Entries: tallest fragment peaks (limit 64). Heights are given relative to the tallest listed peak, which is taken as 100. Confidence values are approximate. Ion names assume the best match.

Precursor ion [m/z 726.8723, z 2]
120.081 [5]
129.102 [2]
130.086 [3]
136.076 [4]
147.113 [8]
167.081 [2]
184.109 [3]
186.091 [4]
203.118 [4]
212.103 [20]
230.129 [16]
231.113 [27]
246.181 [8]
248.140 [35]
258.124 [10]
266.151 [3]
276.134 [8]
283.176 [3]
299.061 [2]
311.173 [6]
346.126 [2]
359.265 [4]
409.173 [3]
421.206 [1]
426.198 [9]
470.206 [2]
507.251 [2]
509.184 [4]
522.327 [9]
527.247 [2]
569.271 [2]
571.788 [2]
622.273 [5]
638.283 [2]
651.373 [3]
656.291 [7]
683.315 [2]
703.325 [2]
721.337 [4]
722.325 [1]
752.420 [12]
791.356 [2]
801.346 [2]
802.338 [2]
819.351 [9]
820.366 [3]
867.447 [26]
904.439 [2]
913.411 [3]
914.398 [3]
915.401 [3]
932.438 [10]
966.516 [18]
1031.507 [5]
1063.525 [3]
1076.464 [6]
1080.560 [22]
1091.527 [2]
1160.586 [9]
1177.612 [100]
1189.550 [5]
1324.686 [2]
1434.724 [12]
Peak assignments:
ion	m/z
y1	147.113
y2	246.181
y3	359.265
y4	522.327
y5	651.373
y6	752.420
y7	867.447
y8	966.516
y9	1080.560
y10	1177.612
y11	1324.686
b2	276.134
y1-H2O	129.102
y1-NH3	130.086
y9-NH3	1063.525
y10-NH3	1160.586
b2-H2O	258.124
b4-NH3	470.206
b5-NH3	569.271
b6-H2O	683.315
b8-H2O	913.411
b8-NH3	914.398
b9-H2O	1076.464
b10-H2O	1189.550
a2	248.140
internal PN-CO	184.109
internal PN	212.103
internal PNV	311.173
internal DTE	346.126
internal PNVD	426.198
internal PNVDT	527.247
internal PNVDTE	656.291
F immonium	120.081
Y immonium	136.076
b8-NH3 13C	915.401
Peptide: QFPNVDTEYLVK
Assignment confidence: confident
Modifications: none
Matched intensity: 73%
Bond coverage: 11 of 11
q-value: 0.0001
Precursor neutral mass: 1451.730 Da
Order not shown by the fragments: none

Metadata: The study covers Spodoptera frugiperda and Trichoplusia ni. Sample details: strain: High Five; material: cells; extract: tryptic peptides, high pH reversed-phase prefractionated; method: MaxQuant Andromeda peak list, HCD FTMS. Proteolysis: trypsin. Peaks come from MaxQuant's processed lists, in which most multiply charged fragments are given as 1+.